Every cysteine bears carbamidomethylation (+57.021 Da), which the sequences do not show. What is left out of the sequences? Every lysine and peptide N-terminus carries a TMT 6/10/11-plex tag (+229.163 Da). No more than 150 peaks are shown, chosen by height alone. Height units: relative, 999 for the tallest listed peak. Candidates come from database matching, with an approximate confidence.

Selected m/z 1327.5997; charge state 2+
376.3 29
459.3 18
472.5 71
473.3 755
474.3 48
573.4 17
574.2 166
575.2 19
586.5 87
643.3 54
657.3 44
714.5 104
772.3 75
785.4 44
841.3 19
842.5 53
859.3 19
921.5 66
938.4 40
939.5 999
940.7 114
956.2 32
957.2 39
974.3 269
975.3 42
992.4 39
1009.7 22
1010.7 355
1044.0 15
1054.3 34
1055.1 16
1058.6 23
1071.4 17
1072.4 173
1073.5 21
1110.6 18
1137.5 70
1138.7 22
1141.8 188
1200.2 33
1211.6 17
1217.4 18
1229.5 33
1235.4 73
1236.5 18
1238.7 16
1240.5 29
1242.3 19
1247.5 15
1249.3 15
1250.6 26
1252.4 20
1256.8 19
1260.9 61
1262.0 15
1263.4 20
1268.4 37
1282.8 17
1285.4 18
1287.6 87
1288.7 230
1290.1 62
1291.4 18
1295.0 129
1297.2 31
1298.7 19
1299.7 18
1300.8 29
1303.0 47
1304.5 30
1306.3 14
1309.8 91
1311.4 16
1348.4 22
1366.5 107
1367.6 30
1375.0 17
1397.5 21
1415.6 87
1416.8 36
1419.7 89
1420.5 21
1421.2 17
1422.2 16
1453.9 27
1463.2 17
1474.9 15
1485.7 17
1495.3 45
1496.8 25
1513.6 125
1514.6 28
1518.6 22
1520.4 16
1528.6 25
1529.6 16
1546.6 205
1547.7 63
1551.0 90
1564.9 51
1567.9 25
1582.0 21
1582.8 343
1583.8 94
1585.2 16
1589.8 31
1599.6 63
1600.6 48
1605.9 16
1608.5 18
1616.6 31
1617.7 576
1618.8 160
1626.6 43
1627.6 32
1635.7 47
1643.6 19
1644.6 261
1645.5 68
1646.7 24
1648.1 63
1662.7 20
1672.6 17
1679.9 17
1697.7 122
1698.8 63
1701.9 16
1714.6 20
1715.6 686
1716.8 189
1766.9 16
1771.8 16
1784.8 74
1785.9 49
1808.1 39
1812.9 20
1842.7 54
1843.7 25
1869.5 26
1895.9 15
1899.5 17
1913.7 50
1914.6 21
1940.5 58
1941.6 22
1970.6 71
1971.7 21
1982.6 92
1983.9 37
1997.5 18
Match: DNDS[+79.9663]ESDYMFMAPGAGAIPK
Probability correct: 95%
Calculated mass: 2653.1847 Da
Matched intensity: 69%
Bonds covered: 13 of 19
Protein: Insulin receptor substrate 4 (IRS4, O14654)
Peak annotations: y1 at 376.3; y2 at 473.3; y2 isotope at 474.3; b3 at 574.2; b3 isotope at 575.2; y3 at 586.5; b4-H3PO4 at 643.3; y5 at 714.5; b5-H3PO4 at 772.3; y6 at 785.4; y7 at 842.5; b6-H3PO4 at 859.3; y8-H2O at 921.5; y8 at 939.5; y8 isotope at 940.7; b7-H3PO4 at 974.3; b7-H3PO4 isotope at 975.3; y9 at 1010.7; b7-H2O at 1054.3; b7-H2O isotope at 1055.1; b7 at 1072.4; b7 isotope at 1073.5; b8-H3PO4 at 1137.5; y10 at 1141.8; b8 at 1235.4; b8 isotope at 1236.5; b9-H3PO4 at 1268.4; y11 at 1288.7; b9-H2O at 1348.4; b9 at 1366.5; b9 isotope at 1367.6; b10-H3PO4 at 1415.6; y12 at 1419.7; b10 at 1513.6; b10 isotope at 1514.6; b11-H3PO4 at 1546.6; b11-H3PO4 isotope at 1547.7; y13 at 1582.8; y13 isotope at 1583.8; a11 at 1616.6; b12-H3PO4 at 1617.7; b12-H3PO4 isotope at 1618.8; b11-H2O at 1626.6; b11 at 1644.6; b11 isotope at 1645.5; b12-H2O or y14 at 1697.7; b13-H3PO4 at 1714.6; b12 at 1715.6; b14-H3PO4 at 1771.8; b15-H3PO4 at 1842.7; b15-H3PO4 isotope at 1843.7; b14 at 1869.5

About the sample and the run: Material from Homo sapiens was analysed. Sample conditions: strain: HEK293T; material: cells; extract: phosphopeptide enrichment (Fe-NTA); fraction: 6. Enzyme used for proteolysis: trypsin. The fragmentation method was CID, and the measurements were made on Orbitrap Fusion Lumos. MS2 resolution: low (0.5 m/z tolerance).